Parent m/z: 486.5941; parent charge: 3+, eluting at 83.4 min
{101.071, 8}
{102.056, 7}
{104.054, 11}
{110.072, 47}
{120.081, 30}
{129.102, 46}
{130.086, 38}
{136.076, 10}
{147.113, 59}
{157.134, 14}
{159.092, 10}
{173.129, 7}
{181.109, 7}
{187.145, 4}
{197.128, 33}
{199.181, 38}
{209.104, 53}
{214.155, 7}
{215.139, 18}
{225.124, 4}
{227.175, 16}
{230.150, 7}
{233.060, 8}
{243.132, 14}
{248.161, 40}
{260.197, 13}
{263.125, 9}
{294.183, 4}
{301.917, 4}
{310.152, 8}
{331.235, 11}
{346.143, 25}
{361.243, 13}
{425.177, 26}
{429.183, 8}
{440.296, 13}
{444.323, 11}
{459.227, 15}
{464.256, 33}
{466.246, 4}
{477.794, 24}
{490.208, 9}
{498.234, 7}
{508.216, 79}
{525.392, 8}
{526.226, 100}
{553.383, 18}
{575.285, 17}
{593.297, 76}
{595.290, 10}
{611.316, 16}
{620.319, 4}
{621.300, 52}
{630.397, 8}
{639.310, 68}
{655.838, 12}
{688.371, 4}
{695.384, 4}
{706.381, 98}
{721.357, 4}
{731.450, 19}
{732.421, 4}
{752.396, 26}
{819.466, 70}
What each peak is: 147.113 (y1 +K); 248.161 (y2 +T); 361.243 (y3 +L); 464.256 (y4 +C); 593.297 (y5 +E); 706.381 (y6 +I); 819.466 (y7 +L); 209.104 (b2 +HA); 310.152 (b3 +T); 425.177 (b4 +D); 526.226 (b5 +T); 639.310 (b6 +I); 752.396 (b7 +L); 129.102 (y1-H2O); 130.086 (y1-NH3); 230.150 (y2-H2O); 575.285 (y5-H2O); 688.371 (y6-H2O); 508.216 (b5-H2O); 621.300 (b6-H2O); 181.109 (a2); 498.234 (a5); 611.316 (a6); 187.145 (int TI-CO); 197.128 (int TI-H2O); 199.181 (int IL-CO); 215.139 (int TI); 225.124 (int IE-H2O); 227.175 (int IL); 233.060 (int EC); 243.132 (int IE); 346.143 (int IEC); 459.227 (int LIEC); 102.056 (immonium E); 110.072 (immonium H)
Best candidate: HATDTILIECLTK (0.99)
PTMs: none
Elemental formula: C63H108N16O21S
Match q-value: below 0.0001
Protein's organism: Mus musculus
Observed mass: 1456.760 Da
Order not fixed by the main ion series: H1-A2

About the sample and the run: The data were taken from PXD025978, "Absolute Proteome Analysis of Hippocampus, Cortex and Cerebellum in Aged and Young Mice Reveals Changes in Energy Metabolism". The sample comes from Mus musculus. The sample: strain: C57BL/10J; extract: SDS lysate, MED FASP LysC and trypsin digest. Proteolytic enzyme: trypsin. Run on Q Exactive HF, fragmented with HCD.